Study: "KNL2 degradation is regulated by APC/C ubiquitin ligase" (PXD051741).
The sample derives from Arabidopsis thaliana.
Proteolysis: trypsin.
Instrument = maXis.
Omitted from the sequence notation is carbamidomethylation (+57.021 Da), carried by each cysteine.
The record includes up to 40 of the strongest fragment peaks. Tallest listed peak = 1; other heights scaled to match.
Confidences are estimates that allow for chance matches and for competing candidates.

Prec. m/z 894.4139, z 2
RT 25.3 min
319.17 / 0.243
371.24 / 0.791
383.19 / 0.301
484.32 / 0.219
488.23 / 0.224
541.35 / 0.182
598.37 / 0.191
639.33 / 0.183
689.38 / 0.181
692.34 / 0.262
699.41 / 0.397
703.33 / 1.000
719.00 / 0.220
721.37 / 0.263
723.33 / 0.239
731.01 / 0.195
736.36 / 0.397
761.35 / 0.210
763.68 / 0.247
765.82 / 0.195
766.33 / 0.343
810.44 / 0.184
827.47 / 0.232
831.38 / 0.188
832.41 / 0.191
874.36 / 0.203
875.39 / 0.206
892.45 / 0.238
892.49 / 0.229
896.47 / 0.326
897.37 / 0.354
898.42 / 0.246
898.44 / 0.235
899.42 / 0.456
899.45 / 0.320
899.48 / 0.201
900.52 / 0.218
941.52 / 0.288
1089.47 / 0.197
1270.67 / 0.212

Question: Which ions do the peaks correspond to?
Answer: 371.24 is y3 | 484.32 is y4 | 541.35 is y5 | 598.37 is y6 | 699.41 is y7 | 827.47 is y8 | 941.52 is y9 | 736.36 is y14(2+)

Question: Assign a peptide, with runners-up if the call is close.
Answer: DSNSNSNQNQTGGLPVR
Posterior probability: 99%

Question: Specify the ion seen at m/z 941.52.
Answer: m/z 941.52 represents y9, namely the last 9 residues (NQTGGLPVR), charge 1+.

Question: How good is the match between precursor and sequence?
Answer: The calculated m/z comes out at 894.4170, for an error of -3.4 ppm.

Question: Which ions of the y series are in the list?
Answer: y3, y4, y5, y6, y7, y8, y9 and y14.

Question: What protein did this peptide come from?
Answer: RING-type E3 ubiquitin transferase (AT9943_LOCUS14288, A0A7G2EW26), residues 784 to 800; it is shared, with other genes numbering 3.